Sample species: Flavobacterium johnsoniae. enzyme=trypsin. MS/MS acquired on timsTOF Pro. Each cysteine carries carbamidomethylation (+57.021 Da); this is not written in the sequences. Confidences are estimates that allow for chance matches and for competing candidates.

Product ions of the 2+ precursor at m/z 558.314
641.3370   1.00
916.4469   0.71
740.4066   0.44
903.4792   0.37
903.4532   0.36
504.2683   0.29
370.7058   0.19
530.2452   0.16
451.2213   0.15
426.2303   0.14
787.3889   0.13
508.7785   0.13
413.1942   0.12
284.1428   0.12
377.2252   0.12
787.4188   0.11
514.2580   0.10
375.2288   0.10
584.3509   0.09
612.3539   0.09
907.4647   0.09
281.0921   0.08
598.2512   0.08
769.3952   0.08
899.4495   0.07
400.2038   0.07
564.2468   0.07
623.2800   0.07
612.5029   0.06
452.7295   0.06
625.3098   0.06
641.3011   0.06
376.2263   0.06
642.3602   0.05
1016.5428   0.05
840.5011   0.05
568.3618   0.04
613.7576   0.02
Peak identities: y5+ = 641.3370, y6+ = 740.4066, y7+ = 903.4792, y4+ = 504.2683, y6++ = 370.7058, y8++ = 508.7785, y3+ = 375.2288, b5+ = 612.3539, b3+ = 376.2263, y8+ = 1016.5428
Proposed sequence: VLYVHESIR (99%)
Formula: C51H82N14O14
Matched intensity: 45%
Cleavages seen: 6 of 8
Source protein: Glyceraldehyde-3-phosphate dehydrogenase (NADP+) (SAMN05444388_102438, A0A1M5J9N3)
Location: 310-318